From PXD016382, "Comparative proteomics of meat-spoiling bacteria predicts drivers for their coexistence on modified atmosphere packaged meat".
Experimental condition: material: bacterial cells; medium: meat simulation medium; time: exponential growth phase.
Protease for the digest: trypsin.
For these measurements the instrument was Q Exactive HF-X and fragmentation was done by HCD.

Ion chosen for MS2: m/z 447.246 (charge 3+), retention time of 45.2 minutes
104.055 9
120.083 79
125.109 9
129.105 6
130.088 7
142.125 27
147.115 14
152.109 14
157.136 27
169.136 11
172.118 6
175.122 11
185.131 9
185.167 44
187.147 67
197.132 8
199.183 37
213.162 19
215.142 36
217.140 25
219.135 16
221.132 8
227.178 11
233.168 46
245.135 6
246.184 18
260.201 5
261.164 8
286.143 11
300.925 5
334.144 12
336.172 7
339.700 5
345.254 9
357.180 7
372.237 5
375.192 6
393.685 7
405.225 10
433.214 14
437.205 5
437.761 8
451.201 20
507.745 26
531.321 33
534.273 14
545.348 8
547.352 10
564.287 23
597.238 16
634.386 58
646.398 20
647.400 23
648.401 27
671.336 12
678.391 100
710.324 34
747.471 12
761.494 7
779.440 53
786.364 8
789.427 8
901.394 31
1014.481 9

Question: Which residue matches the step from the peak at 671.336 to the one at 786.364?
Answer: The difference is 115.028, which corresponds to aspartate (D), residue mass 115.027.

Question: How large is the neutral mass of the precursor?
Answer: Multiplying (m/z − 1.00728) by 3 gives a neutral mass of 1338.716 Da.

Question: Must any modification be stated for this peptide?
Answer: Nope.

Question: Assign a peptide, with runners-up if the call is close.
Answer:
* VLLIDDHEMVR: firm

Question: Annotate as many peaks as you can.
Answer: 185.167 = a2 | 901.394 = y7 | 507.745 = y8 2+ | 564.287 = y9 2+ | 451.201 = y7 2+ | 213.162 = b2 | 534.273 = y4 | 671.336 = y5 | 175.122 = y1 | 104.055 = imm M | 1014.481 = y8 | 786.364 = y6 | 393.685 = y6 2+ | 336.172 = y5 2+